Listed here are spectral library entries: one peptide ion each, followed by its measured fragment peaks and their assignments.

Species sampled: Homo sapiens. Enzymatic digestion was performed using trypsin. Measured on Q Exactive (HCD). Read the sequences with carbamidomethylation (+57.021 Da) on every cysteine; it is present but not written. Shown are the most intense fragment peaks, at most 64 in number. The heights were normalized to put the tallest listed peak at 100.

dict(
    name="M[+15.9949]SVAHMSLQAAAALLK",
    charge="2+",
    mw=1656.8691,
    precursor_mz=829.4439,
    peakList=[(183.150,12),(209.103,13,"internal AH"),(230.149,10),(235.074,24,"b2"),(260.196,41,"y2"),(262.086,22),(313.186,10,"internal LQA"),(328.113,10),(334.142,40,"b3"),(373.282,16,"y3"),(444.319,20,"y4"),(445.713,10),(450.248,11),(460.229,10),(469.230,13),(478.243,12,"b5-CH4SO"),(501.231,48,"b9++"),(504.751,17),(514.245,18,"a5"),(515.356,10,"y5"),(528.240,13,"b10-NH3++"),(536.749,100,"b10++"),(540.268,13),(542.236,27,"b5"),(572.268,54,"b11++"),(597.287,11),(607.785,15,"b12++"),(609.286,18,"b6-CH4SO"),(613.329,11),(627.356,18,"y12++"),(657.429,10,"y7"),(665.306,13),(668.320,12),(673.282,14,"b6"),(696.316,13,"b7-CH4SO"),(739.358,15),(760.317,14,"b7"),(791.389,13),(810.395,17),(855.382,16,"b8-H2O"),(873.411,15,"b8"),(877.436,10),(878.433,11),(881.428,25),(937.464,16,"b9-CH4SO"),(974.473,61),(985.608,28,"y10"),(994.520,11),(1001.458,25,"b9"),(1008.484,16),(1039.596,22),(1072.499,21,"b10"),(1116.648,29,"y11"),(1117.665,11),(1143.528,11,"b11"),(1144.526,13,"b11 iso1"),(1150.572,11,"b12-CH4SO"),(1160.547,21),(1214.570,12,"b12"),(1221.606,18,"b13-CH4SO"),(1253.710,14,"y12"),(1285.596,21,"b13"),(1291.568,12),(1292.580,14)]
)
Probability correct: 99%

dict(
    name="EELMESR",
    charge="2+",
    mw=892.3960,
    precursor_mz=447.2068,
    peakList=[(186.076,2),(187.144,2),(188.074,2),(189.088,1,"internal ES-CO"),(195.076,17),(196.061,1),(197.129,4),(199.072,2,"internal ES-H2O"),(202.118,3),(213.087,15),(215.139,3,"internal EL-CO"),(217.082,2,"internal ES"),(217.137,12),(223.071,1),(226.120,2),(227.114,2),(228.098,1),(231.097,32,"a2"),(232.141,1),(233.095,5,"internal ME-CO"),(237.619,1),(241.081,18,"b2-H2O"),(243.133,1,"internal EL"),(244.141,3,"y2-H2O"),(245.125,19,"y2-NH3"),(249.160,2),(259.092,15,"b2"),(261.091,7,"internal ME"),(261.621,1,"y4++"),(262.151,86,"y2"),(272.172,1),(295.140,1),(308.159,2),(313.152,2),(326.173,5),(331.160,2),(336.157,1),(338.145,2),(348.123,2,"internal MES"),(354.166,13,"b3-H2O"),(356.157,8),(360.030,2),(361.025,3),(361.184,1),(373.183,17,"y3-H2O"),(374.168,7,"y3-NH3"),(391.193,69,"y3"),(461.209,1,"internal LMES"),(486.207,2),(487.202,3),(488.192,1),(504.224,7,"y4-H2O"),(505.207,6,"y4-NH3"),(522.234,100,"y4"),(558.295,1),(600.293,1),(601.268,1),(617.325,5),(618.288,4,"y5-NH3"),(635.318,62,"y5"),(667.305,3),(746.346,4,"y6-H2O"),(764.359,5,"y6"),(787.433,1)]
)
Probability correct: 99%

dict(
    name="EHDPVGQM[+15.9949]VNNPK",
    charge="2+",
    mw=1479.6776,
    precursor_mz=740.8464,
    peakList=[(183.149,6),(186.076,7),(204.089,22),(207.087,6),(221.103,61),(226.154,9,"y2-H2O"),(235.082,8),(239.114,16,"a2"),(244.165,37,"y2"),(246.181,9),(247.108,7),(249.098,96,"b2-H2O"),(250.080,15),(252.110,15),(253.092,27,"internal HD"),(260.196,6),(267.109,100,"b2"),(281.088,15),(292.140,9),(322.113,11),(333.122,8,"internal GQM[+15.9949]"),(336.129,10),(339.140,7),(341.182,9,"y3-NH3"),(346.115,7),(358.208,11,"y3"),(364.125,87,"b3-H2O"),(378.141,10),(382.135,79,"b3"),(382.205,12,"internal PVGQ"),(452.254,6),(455.227,11,"y4-NH3"),(461.179,7,"b4-H2O"),(465.246,8),(472.252,20,"y4"),(529.246,6,"internal PVGQM[+15.9949]"),(532.256,11),(549.270,6),(550.276,7,"y10++"),(560.248,6,"b5-H2O"),(571.320,8,"y5"),(654.359,16,"y6-CH4SO"),(686.315,6),(718.353,9,"y6"),(720.343,8),(763.336,8,"b7"),(775.369,8),(792.398,10),(812.867,7),(820.869,7),(839.439,36,"y8-CH4SO"),(840.454,12),(856.392,13),(884.400,6),(903.431,24,"y8"),(938.505,9,"y9-CH4SO"),(1002.503,9,"y9"),(1018.535,15),(1035.559,75,"y10-CH4SO"),(1099.561,30,"y10"),(1150.579,20,"y11-CH4SO"),(1201.560,8),(1214.578,6,"y11"),(1302.605,9)]
)
Probability correct: 99%

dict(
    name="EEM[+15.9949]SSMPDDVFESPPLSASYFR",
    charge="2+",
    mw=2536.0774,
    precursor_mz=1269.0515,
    peakList=[(185.092,5,"internal SP"),(213.087,9,"internal PD"),(217.064,5,"internal M[+15.9949]S-H2O"),(235.075,11,"internal M[+15.9949]S"),(259.097,5),(277.086,9,"internal EM[+15.9949]"),(286.083,5),(296.124,5),(304.097,6),(308.197,4,"internal PPL"),(322.187,6,"y2"),(324.119,7),(328.114,35,"internal PDD"),(370.105,6),(381.175,5),(383.155,5),(388.117,68,"b3-H2O"),(390.117,5),(395.229,7,"internal SPPL"),(399.187,14),(406.128,12,"b3"),(409.172,7,"internal SASY"),(415.132,5),(427.182,15,"internal PDDV"),(444.144,6),(447.156,4),(457.137,8),(459.152,7,"internal MPDD"),(475.144,7),(485.252,7,"y3"),(526.161,23),(544.171,16),(562.178,10,"b5-H2O"),(572.285,13,"y4"),(574.249,7,"internal PDDVF"),(580.194,4,"b5"),(643.322,10,"y5"),(669.291,6),(703.294,6,"internal PDDVFE"),(730.353,16,"y6"),(790.326,4),(940.482,15,"y8"),(977.521,5),(1019.535,8,"y9-H2O"),(1020.521,19,"y9-NH3"),(1037.542,100,"y9"),(1107.567,7),(1124.572,51,"y10"),(1154.577,5),(1235.607,4,"y11-H2O"),(1253.619,23,"y11"),(1400.690,35,"y12"),(1401.688,43,"y12 iso1"),(1499.756,18,"y13"),(1500.756,23,"y13 iso1"),(1614.782,15,"y14"),(1615.783,21,"y14 iso1"),(1730.830,6),(1809.853,9,"y16-NH3"),(1826.866,61,"y16"),(1827.865,92,"y16 iso1"),(1957.897,4,"y17"),(1958.910,10),(2045.936,6)]
)
Probability correct: 99%

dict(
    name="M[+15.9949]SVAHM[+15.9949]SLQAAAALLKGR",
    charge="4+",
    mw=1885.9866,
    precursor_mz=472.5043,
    peakList=[(183.113,10,"internal SL-H2O"),(185.129,8,"internal AL"),(185.165,17),(187.144,13),(199.181,10),(200.103,9,"internal QA"),(200.139,27),(201.123,12,"internal SL"),(207.080,12,"a2"),(209.104,13,"internal AH"),(214.118,25,"internal AAA"),(228.135,10),(232.140,40,"y2"),(235.075,15,"b2"),(242.150,11,"internal LQ"),(242.186,9,"internal LK"),(254.113,10),(256.165,11,"internal AAL"),(285.156,8,"internal AAAA"),(293.705,15,"y5++"),(297.156,9),(325.151,30),(329.223,23,"y6++"),(334.145,11,"b3"),(343.209,18,"y3-NH3"),(360.235,89,"y3"),(364.742,21,"y7++"),(377.193,9),(395.202,9,"internal SVAH"),(396.185,13),(400.261,19,"y8++"),(405.184,9,"b4"),(435.779,15,"y9++"),(456.294,13,"y4-NH3"),(476.271,9),(477.229,16),(478.240,13,"b5-CH4SO"),(490.804,22),(491.297,35,"y10-NH3++"),(509.220,10),(512.748,15),(524.230,10,"b5-H2O"),(542.238,12,"b5"),(544.747,11,"b10++"),(548.267,9),(586.404,100,"y5"),(588.334,37),(589.348,22),(590.283,11),(597.257,23),(611.257,35),(653.800,17),(654.286,9),(657.441,100,"y6"),(667.798,15),(684.301,10),(716.433,9),(718.392,48),(728.478,90,"y7"),(730.461,16),(799.516,64,"y8"),(841.461,14),(870.553,42,"y9"),(998.610,10,"y10")]
)
Probability correct: 99%

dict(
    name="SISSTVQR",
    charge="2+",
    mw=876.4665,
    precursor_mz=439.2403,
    peakList=[(201.123,11,"b2"),(226.118,2),(228.133,2,"internal VQ"),(240.097,2),(258.108,8,"internal SST-H2O"),(268.140,3),(269.123,3),(270.146,1,"b3-H2O"),(276.118,3,"internal SST"),(286.151,12,"y2-NH3"),(288.156,2,"b3"),(303.177,5,"y2"),(311.171,1,"internal TVQ-H2O"),(329.181,2,"internal TVQ"),(339.167,1),(347.193,1,"a4"),(357.176,5,"b4-H2O"),(368.193,2),(375.187,2,"b4"),(385.219,3,"y3-NH3"),(386.217,1),(402.245,5,"y3"),(485.287,1,"y4-H2O"),(503.294,9,"y4"),(533.282,2),(545.278,1),(546.293,1),(572.316,1,"y5-H2O"),(590.326,14,"y5"),(629.334,1),(633.332,3),(641.340,4),(642.324,2),(647.351,3),(659.347,7,"y6-H2O"),(660.338,5),(677.357,100,"y6"),(687.341,1)]
)
Probability correct: 99%